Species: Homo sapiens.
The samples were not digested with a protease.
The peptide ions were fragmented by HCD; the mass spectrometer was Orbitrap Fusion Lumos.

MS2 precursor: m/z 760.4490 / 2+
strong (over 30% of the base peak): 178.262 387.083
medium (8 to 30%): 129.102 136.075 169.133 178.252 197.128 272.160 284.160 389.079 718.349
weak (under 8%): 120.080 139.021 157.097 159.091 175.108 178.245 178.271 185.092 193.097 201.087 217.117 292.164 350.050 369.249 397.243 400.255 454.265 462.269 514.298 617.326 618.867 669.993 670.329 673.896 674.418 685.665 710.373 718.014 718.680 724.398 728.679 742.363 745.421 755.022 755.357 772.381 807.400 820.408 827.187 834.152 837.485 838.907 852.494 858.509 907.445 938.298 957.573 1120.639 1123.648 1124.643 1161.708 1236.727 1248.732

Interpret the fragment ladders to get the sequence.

The precursor at m/z 760.4490, charge 2+, has a neutral mass of 1518.883 Da.

y series read C-terminus first; origin at water plus a proton (19.018):
y? 175.108: +156.090 = a gap consistent with R, or G + V
y? 272.160: +97.052 = P
y? 400.255: +128.095 = K
y? 1123.648: +723.393 = an unresolved gap
y? 1236.727: +113.079 = L/I
Between the last y ion and the whole peptide (MH+): 283.16 = an unresolved gap

b series, read from the N-terminus, starting from a proton (1.007):
b2 185.092: +184.085 = a gap consistent with P + S
b3 284.160: +99.068 = V
b4 397.243: +113.083 = L/I
b5 454.265: +57.022 = G
b6 617.326: +163.061 = Y
b7 745.421: +128.095 = K
b8 858.509: +113.088 = L/I
b9 957.573: +99.064 = V
b10 1120.639: +163.066 = Y
b11 1248.732: +128.093 = K
From the last b ion to the whole peptide (MH+, less water): 253.15 = a gap consistent with P + R

These singly charged ions give only part of the sequence: <184.085>VLGYKLVYKP<156.090>. Each L may be isoleucine.

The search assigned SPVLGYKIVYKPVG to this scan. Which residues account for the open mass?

SP accounts for the 184.085 gap (calc. 184.085).
VG accounts for the 156.090 gap (calc. 156.090).
Its calculated mass is 1518.881 Da, and the precursor gives 1518.883.

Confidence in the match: 99%
Interpreted peaks: y2 (175.108) | y3 (272.160) | y4 (400.255) | y10 (1123.648) | y11 (1236.727) | y11^2+ (618.867) | b2 (185.092) | b3 (284.160) | b4 (397.243) | b5 (454.265) | b6 (617.326) | b7 (745.421) | b8 (858.509) | b9 (957.573) | b10 (1120.639) | b11 (1248.732) | a2 (157.097) | a4 (369.249) | internal LGYK (462.269) | immonium Y (136.075) | y10 isotope (1124.643)